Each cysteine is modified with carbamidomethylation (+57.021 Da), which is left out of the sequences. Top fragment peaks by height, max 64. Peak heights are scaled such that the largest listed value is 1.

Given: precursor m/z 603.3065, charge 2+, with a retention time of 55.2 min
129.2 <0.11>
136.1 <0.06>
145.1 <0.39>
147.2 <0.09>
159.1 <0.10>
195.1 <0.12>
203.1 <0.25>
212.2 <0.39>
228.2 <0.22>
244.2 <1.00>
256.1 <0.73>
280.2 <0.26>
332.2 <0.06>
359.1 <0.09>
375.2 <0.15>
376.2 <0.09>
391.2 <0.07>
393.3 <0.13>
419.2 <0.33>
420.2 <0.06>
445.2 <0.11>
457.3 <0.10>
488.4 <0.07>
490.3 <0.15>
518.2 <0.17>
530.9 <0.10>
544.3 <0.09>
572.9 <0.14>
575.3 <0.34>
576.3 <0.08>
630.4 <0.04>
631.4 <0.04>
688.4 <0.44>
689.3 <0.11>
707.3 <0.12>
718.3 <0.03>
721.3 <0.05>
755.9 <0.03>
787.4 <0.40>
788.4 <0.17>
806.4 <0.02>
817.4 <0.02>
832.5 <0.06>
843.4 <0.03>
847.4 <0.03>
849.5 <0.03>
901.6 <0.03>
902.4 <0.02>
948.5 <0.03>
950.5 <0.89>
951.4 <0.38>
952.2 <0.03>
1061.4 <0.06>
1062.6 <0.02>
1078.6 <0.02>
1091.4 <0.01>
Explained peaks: {"y(1)": 147.2, "y(2)": 244.2, "y(3)": 359.1, "y(4)": 488.4, "y(5)": 575.3, "y(6)": 688.4, "y(7)": 787.4, "y(8)": 950.5, "y(9)": 1078.6, "b(2)": 256.1, "b(3)": 419.2, "b(4)": 518.2, "b(5)": 631.4, "b(6)": 718.3, "b(7)": 847.4, "y(1)-H2O": 129.2, "y(9)-NH3": 1061.4, "y(9)-H2O^2": 530.9, "a(2)": 228.2, "a(3)": 391.2, "a(4)": 490.3, "immonium Y": 136.1, "b(3) isotope": 420.2, "y(5) isotope": 576.3, "y(6) isotope": 689.3, "y(7) isotope": 788.4, "y(8) isotope": 951.4, "y(9)-NH3 isotope": 1062.6}
Peptide call: [Delta:H(2)C(2)]-TQYVISEDPK (prob. 85%) / something else (prob. 15%)
Calculated mass: 1204.5976 Da; Protein match: Vitellogenin 2 (vtg2, Q1MTC4); Protein's organism: Danio rerio; Observed mass: 1204.598 Da

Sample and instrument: Organism(s): Danio rerio. Digest: trypsin. Mass spectrometer LTQ Orbitrap, fragmentation HCD. Fragment tolerance: 0.5 m/z.